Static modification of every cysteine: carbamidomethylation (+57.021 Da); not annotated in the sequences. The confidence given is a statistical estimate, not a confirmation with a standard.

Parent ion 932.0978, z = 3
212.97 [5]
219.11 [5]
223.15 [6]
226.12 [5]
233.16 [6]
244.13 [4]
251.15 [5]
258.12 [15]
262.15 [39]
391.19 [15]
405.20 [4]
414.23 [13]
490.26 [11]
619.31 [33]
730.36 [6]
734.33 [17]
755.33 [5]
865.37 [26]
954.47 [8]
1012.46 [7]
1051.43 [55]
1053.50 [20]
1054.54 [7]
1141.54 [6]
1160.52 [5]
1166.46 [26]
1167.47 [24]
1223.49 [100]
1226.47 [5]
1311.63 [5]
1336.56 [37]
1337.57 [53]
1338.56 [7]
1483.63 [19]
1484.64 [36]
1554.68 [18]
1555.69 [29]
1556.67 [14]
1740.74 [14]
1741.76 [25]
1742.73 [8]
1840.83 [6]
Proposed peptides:
1) GIKDTSQSHVWAFLGDGEMDEVESR isolated at M+1, highly likely, 90%
Mods: none
Formula: C119H181N33O43S
Monoisotopic mass: 2792.2712 Da
Cleavages seen: 16 of 24
Order not fixed by the main ion series: G1-D4, T5-Q7, S8-H9, G17-E18, S24-R25
Marked peaks:
262.15 → y_2 +SR
391.19 → y_3 +E
490.26 → y_4 +V
619.31 → y_5 +E
734.33 → y_6 +D
865.37 → y_7 +M
1051.43 → y_9 +GE
1166.46 → y_10 +D
1223.49 → y_11 +G
1336.56 → y_12 +L
1483.63 → y_13 +F
1554.68 → y_14 +A
1740.74 → y_15 +W
414.23 → b_4
730.36 → b_7 +TSQ
954.47 → b_9 +SH
219.11 → internal-AF
244.13 → internal-KD
258.12 → internal-WA
1337.57 → y_12 iso1
1484.64 → y_13 iso1
1555.69 → y_14 iso1

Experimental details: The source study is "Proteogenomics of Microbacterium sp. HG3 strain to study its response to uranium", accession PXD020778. The sample was sourced from Microbacterium sp. The protease here was trypsin. Spectra from Q Exactive HF.